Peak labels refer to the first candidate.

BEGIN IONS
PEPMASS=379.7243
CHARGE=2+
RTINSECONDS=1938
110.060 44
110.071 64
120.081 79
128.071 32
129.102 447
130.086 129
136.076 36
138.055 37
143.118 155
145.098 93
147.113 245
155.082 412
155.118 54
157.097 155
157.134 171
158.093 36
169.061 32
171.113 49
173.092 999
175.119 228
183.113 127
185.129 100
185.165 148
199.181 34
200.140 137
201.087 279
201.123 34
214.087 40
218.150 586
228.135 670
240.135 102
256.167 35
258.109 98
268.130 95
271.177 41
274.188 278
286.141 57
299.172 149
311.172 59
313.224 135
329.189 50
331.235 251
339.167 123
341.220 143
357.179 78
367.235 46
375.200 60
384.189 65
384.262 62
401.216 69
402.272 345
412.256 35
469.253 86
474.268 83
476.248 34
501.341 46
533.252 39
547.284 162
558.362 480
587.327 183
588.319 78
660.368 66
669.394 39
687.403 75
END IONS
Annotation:
m/z 147.113: y1 +K
m/z 218.150: y2 +A
m/z 331.235: y3 +I
m/z 402.272: y4 +A
m/z 501.341: y5 +V
m/z 558.362: y6 +G
m/z 687.403: y7 +E
m/z 201.087: b2 +AE
m/z 258.109: b3 +G
m/z 357.179: b4 +V
m/z 129.102: y1-H2O
m/z 130.086: y1-NH3
m/z 200.140: y2-H2O
m/z 201.123: y2-NH3
m/z 313.224: y3-H2O
m/z 384.262: y4-H2O
m/z 669.394: y7-H2O
m/z 339.167: b4-H2O
m/z 173.092: a2
m/z 143.118: internal-VA-CO
m/z 157.097: internal-GV
m/z 157.134: internal-AI-CO
m/z 171.113: internal-VA
m/z 185.129: internal-AI
m/z 228.135: internal-GVA
m/z 256.167: internal-AIA
m/z 268.130: internal-EGV-H2O
m/z 286.141: internal-EGV
m/z 341.220: internal-GVAI
Possible identities: {"AEGVAIAK": "very high"}
Mods: none
Precursor error: +0.8 ppm
From protein: [Acyl-carrier-protein] phosphodiesterase PptH (pptH, I6YEE1)
Taxon: Mycobacterium tuberculosis
Precursor neutral mass: 757.434 Da
Residues whose order the peaks leave open: none

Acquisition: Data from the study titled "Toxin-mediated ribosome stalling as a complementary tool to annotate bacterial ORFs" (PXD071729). The sample derives from Mycobacterium tuberculosis H37Rv. Digestion enzyme: trypsin. Instrument used: Orbitrap Eclipse.